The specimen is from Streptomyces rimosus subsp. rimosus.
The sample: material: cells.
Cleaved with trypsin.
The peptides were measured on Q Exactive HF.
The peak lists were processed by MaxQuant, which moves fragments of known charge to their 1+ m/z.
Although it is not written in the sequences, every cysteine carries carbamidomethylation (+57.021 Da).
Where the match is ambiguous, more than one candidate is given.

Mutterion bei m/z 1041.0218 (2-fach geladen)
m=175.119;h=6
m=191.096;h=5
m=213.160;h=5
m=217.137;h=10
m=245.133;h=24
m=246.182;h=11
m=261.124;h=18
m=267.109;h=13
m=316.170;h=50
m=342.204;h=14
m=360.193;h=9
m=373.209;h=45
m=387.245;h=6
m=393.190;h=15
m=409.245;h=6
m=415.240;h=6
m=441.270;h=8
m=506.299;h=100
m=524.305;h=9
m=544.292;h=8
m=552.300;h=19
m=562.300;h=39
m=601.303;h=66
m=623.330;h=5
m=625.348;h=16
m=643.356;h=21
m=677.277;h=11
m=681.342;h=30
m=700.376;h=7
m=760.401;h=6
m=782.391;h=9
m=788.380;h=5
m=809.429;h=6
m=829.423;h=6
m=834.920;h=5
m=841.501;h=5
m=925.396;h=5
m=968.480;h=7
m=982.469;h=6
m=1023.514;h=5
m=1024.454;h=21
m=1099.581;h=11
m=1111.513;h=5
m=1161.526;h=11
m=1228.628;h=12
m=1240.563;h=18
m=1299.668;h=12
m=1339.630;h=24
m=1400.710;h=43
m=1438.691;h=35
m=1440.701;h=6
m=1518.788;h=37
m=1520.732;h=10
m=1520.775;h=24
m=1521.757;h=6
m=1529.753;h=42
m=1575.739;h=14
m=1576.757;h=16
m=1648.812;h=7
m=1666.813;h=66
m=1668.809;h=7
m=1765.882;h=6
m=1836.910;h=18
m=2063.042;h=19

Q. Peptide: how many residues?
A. Number of residues: 18.

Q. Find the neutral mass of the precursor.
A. Evaluating 2 × (m/z − 1.00728) gives 2080.029 Da.

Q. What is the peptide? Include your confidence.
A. MLAVHETAEEEVVHPYVK
Probability: 0.99

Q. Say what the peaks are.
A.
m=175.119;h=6 [?]
m=191.096;h=5 [?]
m=213.160;h=5 [?]
m=217.137;h=10 [a2]
m=245.133;h=24 [b2]
m=246.182;h=11 [y2]
m=261.124;h=18 [int. PY]
m=267.109;h=13 [int. HE]
m=316.170;h=50 [b3]
m=342.204;h=14 [?]
m=360.193;h=9 [int. PYV]
m=373.209;h=45 [?]
m=387.245;h=6 [a4]
m=393.190;h=15 [?]
m=409.245;h=6 [y3]
m=415.240;h=6 [b4]
m=441.270;h=8 [?]
m=506.299;h=100 [y4]
m=524.305;h=9 [a5]
m=544.292;h=8 [?]
m=552.300;h=19 [b5]
m=562.300;h=39 [?]
m=601.303;h=66 [?]
m=623.330;h=5 [?]
m=625.348;h=16 [?]
m=643.356;h=21 [y5]
m=677.277;h=11 [?]
m=681.342;h=30 [b6]
m=700.376;h=7 [?]
m=760.401;h=6 [?]
m=782.391;h=9 [b7]
m=788.380;h=5 [b14²⁺]
m=809.429;h=6 [?]
m=829.423;h=6 [?]
m=834.920;h=5 [?]
m=841.501;h=5 [y7]
m=925.396;h=5 [?]
m=968.480;h=7 [?]
m=982.469;h=6 [b9]
m=1023.514;h=5 [?]
m=1024.454;h=21 [?]
m=1099.581;h=11 [y9]
m=1111.513;h=5 [b10]
m=1161.526;h=11 [?]
m=1228.628;h=12 [y10]
m=1240.563;h=18 [b11]
m=1299.668;h=12 [y11]
m=1339.630;h=24 [b12]
m=1400.710;h=43 [y12]
m=1438.691;h=35 [b13]
m=1440.701;h=6 [?]
m=1518.788;h=37 [?]
m=1520.732;h=10 [?]
m=1520.775;h=24 [?]
m=1521.757;h=6 [?]
m=1529.753;h=42 [y13]
m=1575.739;h=14 [b14]
m=1576.757;h=16 [?]
m=1648.812;h=7 [y14-H2O]
m=1666.813;h=66 [y14]
m=1668.809;h=7 [?]
m=1765.882;h=6 [y15]
m=1836.910;h=18 [y16]
m=2063.042;h=19 [?]

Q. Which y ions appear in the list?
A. y2, y3, y4, y5, y7, y9, y10, y11, y12, y13, y14, y15 and y16.